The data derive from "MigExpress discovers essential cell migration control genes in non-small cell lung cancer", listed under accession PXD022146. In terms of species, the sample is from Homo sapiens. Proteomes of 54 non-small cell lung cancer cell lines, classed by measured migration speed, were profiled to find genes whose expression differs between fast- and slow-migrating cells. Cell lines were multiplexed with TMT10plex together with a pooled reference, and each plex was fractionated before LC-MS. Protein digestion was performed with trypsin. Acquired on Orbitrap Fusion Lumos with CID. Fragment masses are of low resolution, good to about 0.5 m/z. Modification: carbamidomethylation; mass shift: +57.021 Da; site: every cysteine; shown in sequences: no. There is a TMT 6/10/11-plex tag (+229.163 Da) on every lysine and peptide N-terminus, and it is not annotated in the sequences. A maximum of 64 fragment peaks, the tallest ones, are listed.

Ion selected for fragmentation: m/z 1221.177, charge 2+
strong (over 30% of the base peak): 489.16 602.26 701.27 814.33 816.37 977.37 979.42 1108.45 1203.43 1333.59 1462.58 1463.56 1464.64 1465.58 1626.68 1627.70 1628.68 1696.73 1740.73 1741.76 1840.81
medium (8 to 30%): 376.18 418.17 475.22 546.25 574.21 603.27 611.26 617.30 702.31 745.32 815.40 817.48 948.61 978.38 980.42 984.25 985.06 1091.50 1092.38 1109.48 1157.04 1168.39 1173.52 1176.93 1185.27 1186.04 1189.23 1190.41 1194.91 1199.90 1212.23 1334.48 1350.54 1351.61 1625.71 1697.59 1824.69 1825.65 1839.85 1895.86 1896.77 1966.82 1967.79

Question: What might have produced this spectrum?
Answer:
- GMALVLYNEIEYAQAAVK: good

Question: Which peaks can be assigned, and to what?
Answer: 701.27 is b5; 814.33 is b6; 1627.70 is y12; 1740.73 is y13; 1741.76 is y13 13C; 1108.45 is y8; 602.26 is b4; 1628.68 is y12 13C; 977.37 is b7; 979.42 is y7; 1464.64 is y11; 1333.59 is b10; 1463.56 is b11 13C; 816.37 is y6; 1462.58 is b11; 1696.73 is b13; 489.16 is b3; 1465.58 is y11 13C; 1626.68 is b12 13C; 1840.81 is y14 13C; 1109.48 is y8 13C; 1697.59 is b13 13C; 815.40 is b6 13C; 1625.71 is b12; 745.32 is y5; 1334.48 is b10 13C; 978.38 is b7 13C; 376.18 is y1; 702.31 is b5 13C; 1839.85 is y14; 980.42 is y7 13C; 1895.86 is b15; 617.30 is y4; 1350.54 is y10; 1824.69 is b14; 1091.50 is b8; 546.25 is y3; 603.27 is b4 13C; 1966.82 is b16; 1825.65 is b14 13C; 1896.77 is b15 13C; 475.22 is y2; 418.17 is b2; 1212.23 is prec-H2O^2+; 1351.61 is y10 13C; 1967.79 is b16 13C; 574.21 is a4; 611.26 is y9^2+; 817.48 is y6 13C

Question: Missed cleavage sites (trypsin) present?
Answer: Missed sites: 0.

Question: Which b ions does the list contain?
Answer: b2, b3, b4, b5, b6, b7, b8, b10, b11, b12, b13, b14, b15 and b16.

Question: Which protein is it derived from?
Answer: Msx2-interacting protein (SPEN, Q96T58), residues 553 to 570.

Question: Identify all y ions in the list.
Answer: y1, y2, y3, y4, y5, y6, y7, y8, y9, y10, y11, y12, y13 and y14.